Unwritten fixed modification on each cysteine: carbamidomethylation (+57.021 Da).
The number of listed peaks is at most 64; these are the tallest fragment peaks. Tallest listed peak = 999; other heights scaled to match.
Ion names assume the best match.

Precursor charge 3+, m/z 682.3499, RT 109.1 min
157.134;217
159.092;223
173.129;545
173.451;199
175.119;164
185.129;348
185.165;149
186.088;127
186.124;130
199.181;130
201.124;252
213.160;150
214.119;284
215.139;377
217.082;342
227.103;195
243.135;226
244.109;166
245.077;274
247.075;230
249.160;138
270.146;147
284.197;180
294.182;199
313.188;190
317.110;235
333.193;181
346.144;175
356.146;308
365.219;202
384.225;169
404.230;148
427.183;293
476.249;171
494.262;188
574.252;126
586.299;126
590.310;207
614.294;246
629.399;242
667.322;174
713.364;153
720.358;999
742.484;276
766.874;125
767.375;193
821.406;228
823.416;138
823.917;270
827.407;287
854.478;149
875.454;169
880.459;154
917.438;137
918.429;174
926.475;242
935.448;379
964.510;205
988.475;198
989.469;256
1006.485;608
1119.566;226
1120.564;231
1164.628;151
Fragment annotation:
m/z 159.092: immonium W
m/z 215.139: a2
m/z 243.135: b2
m/z 284.197: internal-VIA
m/z 294.182: y2
m/z 313.188: internal-VNV
m/z 356.146: internal-PEE
m/z 365.219: y3
m/z 427.183: internal-PEEA
m/z 476.249: y4-H2O
m/z 494.262: y4
m/z 574.252: internal-PEEAF
m/z 586.299: a5
m/z 614.294: b5
m/z 713.364: b6
m/z 720.358: y6
m/z 821.406: y7
m/z 827.407: b7
m/z 917.438: y8-H2O
m/z 918.429: y8-NH3
m/z 926.475: b8
m/z 935.448: y8
m/z 988.475: y9-H2O
m/z 1006.485: y9
m/z 1119.566: y10
m/z 1120.564: y10 isotope
Candidate peptides:
1) LEQGWVNVIANTPEEAFK	0.99
Modifications: none; Elemental formula: C93H141N23O29; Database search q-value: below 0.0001

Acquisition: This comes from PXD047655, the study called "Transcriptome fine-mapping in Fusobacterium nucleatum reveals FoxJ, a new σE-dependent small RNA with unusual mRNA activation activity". Organism of origin: Fusobacterium nucleatum subsp. nucleatum ATCC 23726. Sample details: strain: ATCC 23726; material: cells; genome: NZ_CP028109.1. The protein sample was treated with trypsin for digestion. Instrument = Orbitrap Fusion; fragmentation = HCD.